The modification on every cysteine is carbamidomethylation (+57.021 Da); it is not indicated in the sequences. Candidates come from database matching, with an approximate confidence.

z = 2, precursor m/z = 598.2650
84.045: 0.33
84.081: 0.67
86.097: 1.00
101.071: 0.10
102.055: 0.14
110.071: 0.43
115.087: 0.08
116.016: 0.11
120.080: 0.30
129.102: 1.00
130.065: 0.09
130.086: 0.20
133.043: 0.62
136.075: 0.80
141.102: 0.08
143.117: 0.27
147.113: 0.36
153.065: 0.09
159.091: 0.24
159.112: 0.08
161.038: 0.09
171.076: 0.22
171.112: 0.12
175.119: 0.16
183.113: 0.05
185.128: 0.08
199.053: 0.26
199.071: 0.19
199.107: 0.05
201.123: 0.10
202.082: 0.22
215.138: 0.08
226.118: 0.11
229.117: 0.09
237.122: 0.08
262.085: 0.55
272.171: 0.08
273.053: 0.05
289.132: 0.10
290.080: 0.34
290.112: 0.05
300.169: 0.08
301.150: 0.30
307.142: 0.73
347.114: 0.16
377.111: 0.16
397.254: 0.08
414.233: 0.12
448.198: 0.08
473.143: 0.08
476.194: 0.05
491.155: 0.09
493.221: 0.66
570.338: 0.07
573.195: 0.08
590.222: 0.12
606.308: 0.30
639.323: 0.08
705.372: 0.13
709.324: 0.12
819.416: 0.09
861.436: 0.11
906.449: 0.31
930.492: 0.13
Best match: CESNVIWCK
Match confidence: confident
Could also be: none in contention
Modified residues: only the fixed ones
Explained intensity: 65%
Protein match: Mitochondrial inner membrane protease ATP23 (MEDL_23764, A0A8S3RN14)
Organism: Mytilus edulis
Fragment ions:
| m/z | ion |
|---|---|
| 129.102 | y1-18 |
| 86.097 | L/I immonium |
| 307.142 | y2 |
| 84.081 | K-17 immonium |
| 493.221 | y3 |
| 133.043 | a1 |
| 262.085 | a2 |
| 147.113 | y1 |
| 290.080 | b2 |
| 84.045 | E-18 immonium |
| 906.449 | y7 |
| 606.308 | y4 |
| 301.150 | int. SNV |
| 159.091 | W immonium |
| 202.082 | int. SN |
| 130.086 | y1-17 |
| 347.114 | int. WC |
| 377.111 | b3 |
| 102.055 | E immonium |
| 705.372 | y5 |
| 414.233 | int. SNVI |
| 590.222 | b5 |
| 289.132 | y2-18 |
| 819.416 | y6 |
| 491.155 | b4 |
| 573.195 | b5-17 |
| 473.143 | b4-18 |
| 300.169 | int. IW |
| 476.194 | y3-17 |

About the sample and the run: Species sampled: Mytilus edulis. Recorded for this sample: material: digestive gland mitochondria; extract: phosphoprotein enrichment; treatment: hypoxia-reoxygenation (10 min anoxia, 15 min reoxygenation). Digestion: trypsin. Instrument used: Q Exactive.